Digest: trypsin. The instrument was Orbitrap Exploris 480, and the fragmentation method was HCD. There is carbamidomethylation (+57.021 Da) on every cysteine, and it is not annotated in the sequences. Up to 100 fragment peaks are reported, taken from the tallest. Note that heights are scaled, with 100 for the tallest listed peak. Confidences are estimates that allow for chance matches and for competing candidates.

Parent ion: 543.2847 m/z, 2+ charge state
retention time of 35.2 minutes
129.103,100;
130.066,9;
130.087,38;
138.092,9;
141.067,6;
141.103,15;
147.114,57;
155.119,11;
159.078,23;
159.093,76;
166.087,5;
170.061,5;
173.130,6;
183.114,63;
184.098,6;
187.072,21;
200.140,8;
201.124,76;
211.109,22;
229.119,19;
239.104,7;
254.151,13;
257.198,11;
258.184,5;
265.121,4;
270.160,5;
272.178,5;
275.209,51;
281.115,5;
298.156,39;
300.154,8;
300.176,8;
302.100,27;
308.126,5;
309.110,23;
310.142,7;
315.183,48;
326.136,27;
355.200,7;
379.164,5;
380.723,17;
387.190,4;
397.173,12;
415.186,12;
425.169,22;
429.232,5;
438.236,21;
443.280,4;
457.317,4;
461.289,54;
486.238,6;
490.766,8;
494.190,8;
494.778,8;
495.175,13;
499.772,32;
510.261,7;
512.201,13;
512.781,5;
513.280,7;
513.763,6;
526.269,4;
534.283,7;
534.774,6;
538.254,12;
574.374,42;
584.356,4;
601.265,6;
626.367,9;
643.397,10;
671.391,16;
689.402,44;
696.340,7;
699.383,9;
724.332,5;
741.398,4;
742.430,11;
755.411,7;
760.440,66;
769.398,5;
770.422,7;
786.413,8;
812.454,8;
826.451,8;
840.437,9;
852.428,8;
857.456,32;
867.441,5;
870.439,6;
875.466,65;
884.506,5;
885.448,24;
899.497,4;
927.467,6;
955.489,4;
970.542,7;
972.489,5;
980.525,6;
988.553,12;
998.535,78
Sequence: N[-17.0265]LDADIWKK (good)
Modified residues: ammonia loss on N1
Calculated mass: 1084.5553 Da
Error: -0.4 ppm
Intensity explained: 68%
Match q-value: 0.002
Labelled peaks:
ion	m/z
y1-H2O	129.103
y1-NH3	130.087
y1	147.114
int DA-CO	159.078
imm. W	159.093
a2	183.114
int DA	187.072
int LD-CO	201.124
b2	211.109
int LD	229.119
y2-H2O	257.198
y2-NH3	258.184
y2	275.209
int DAD	302.100
b3-H2O	308.126
b3-NH3	309.110
int WK	315.183
b3	326.136
b4-H2O	379.164
y6++	380.723
b4	397.173
int LDAD	415.186
y7-H2O++	429.232
y7++	438.236
y3-H2O	443.280
y3	461.289
int ADIW	486.238
b5-H2O	494.190
y8++	494.778
b5-NH3	495.175
b5	512.201
precursor-H2O++	534.283
precursor-NH3++	534.774
y4	574.374
y5-H2O	671.391
y5	689.402
y6-H2O	742.430
y6	760.440
y7-H2O	857.456
y7	875.466
y8-H2O	970.542
y8	988.553